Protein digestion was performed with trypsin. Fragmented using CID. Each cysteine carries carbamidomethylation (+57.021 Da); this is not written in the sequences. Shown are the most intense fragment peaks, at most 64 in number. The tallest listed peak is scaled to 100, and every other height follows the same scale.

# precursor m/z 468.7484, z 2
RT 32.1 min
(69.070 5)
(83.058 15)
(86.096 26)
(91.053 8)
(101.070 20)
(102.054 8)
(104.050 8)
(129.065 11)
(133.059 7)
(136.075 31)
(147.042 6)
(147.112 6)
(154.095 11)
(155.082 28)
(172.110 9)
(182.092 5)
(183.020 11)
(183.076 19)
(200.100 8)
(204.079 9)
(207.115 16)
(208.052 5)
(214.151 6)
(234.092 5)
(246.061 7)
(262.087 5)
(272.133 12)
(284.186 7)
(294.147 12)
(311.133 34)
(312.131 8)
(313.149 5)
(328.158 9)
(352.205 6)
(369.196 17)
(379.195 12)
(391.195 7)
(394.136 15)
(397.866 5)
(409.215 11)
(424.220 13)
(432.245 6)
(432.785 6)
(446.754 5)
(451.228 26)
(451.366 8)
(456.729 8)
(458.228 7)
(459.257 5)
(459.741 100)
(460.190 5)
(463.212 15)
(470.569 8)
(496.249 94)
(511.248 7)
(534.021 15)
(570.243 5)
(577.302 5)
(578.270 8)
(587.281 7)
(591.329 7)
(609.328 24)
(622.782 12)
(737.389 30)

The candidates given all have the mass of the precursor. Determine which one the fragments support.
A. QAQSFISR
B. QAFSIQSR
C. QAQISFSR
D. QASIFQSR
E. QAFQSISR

Answer: C, QAQISFSR.

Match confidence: secure
Ions assigned:
y3: 409.215
y4: 496.249
y5: 609.328
y6: 737.389
y6²⁺: 369.196
b2: 200.100
b3: 328.158
y5-H2O: 591.329
b2-H2O: 182.092
b2-NH3: 183.076
b3-NH3: 311.133
b4-NH3: 424.220
b5-NH3: 511.248
a1: 101.070
a2: 172.110
precursor-H2O²⁺: 459.741
imm(L/I): 86.096